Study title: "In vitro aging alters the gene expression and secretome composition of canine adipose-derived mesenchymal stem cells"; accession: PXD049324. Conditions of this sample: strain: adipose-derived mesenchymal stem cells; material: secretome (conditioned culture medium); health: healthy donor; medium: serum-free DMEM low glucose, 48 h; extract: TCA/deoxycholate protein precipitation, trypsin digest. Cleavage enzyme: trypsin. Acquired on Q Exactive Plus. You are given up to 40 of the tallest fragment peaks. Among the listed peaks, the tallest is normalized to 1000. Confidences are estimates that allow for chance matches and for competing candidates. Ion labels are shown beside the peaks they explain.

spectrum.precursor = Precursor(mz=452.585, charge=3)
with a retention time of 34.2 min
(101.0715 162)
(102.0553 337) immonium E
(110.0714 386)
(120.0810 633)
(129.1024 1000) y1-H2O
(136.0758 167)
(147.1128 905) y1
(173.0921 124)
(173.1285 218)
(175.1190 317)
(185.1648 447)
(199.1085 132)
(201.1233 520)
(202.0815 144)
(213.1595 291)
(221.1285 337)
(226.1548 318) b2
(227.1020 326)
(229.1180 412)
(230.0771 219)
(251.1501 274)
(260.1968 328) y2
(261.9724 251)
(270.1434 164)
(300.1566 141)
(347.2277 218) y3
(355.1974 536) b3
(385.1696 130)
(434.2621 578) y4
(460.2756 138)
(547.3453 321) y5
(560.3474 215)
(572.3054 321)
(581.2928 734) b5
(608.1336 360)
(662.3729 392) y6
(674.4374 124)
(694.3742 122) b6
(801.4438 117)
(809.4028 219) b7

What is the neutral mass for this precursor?
Taking the proton mass 1.00728 off the m/z and then multiplying by 3 gives 1354.733 Da.

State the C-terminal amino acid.
Lysine (K)

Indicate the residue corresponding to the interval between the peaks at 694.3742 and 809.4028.
It works out to 115.0286, which fits aspartate (D) (residue mass 115.0269).

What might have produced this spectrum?
KPEPELDLSSIK 99%

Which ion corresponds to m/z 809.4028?
The peak at m/z 809.4028 is assigned to b7, which represents the first 7 residues (KPEPELD), charge 1+.

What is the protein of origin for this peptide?
Calpastatin (CAST, A0A8C0N720), residues 392 to 403.

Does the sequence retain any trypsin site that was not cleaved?
Zero missed sites.